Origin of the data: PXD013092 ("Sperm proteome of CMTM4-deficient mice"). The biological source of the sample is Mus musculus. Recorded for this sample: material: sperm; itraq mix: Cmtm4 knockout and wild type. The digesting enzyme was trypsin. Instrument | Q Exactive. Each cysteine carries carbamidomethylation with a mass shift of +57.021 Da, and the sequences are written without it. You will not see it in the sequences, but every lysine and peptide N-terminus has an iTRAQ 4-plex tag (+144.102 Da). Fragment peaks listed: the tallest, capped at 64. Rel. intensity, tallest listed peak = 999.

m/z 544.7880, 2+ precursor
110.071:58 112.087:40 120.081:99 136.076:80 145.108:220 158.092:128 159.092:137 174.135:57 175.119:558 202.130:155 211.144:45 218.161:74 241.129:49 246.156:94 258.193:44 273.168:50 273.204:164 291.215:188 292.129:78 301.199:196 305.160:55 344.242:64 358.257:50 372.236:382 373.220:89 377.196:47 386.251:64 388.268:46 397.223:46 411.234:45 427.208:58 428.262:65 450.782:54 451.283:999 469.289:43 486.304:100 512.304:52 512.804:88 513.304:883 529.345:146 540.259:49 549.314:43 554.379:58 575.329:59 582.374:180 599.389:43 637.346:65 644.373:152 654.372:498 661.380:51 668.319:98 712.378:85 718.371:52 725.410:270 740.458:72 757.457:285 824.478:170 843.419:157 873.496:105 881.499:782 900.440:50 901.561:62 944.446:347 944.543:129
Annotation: 112.087 = imm R-NH3 | 120.081 = imm F | 136.076 = imm Y | 145.108 = intact tag | 158.092 = y1-NH3 | 175.119 = y1 | 218.161 = a1 | 246.156 = b1 | 305.160 = y2-NH3 | 377.196 = b2 | 540.259 = b3 | 549.314 = y4 | 668.319 = b4 | 712.378 = y5 | 843.419 = y6
Likeliest peptide: TMYQVFR - almost certain, 99%
Modifications: only the fixed ones
Molecular formula: C47[13C]3H77N12[15N]O12S
Theoretical neutral mass: 1087.5606 Da
Intensity explained: 19%
Bond coverage: 5 of 6
Protein: Long-chain-fatty-acid--CoA ligase 6 (Acsl6, Q91WC3)
Species: Mus musculus
Measured neutral mass: 1087.561 Da
Order not fixed by the main ion series: V5-F6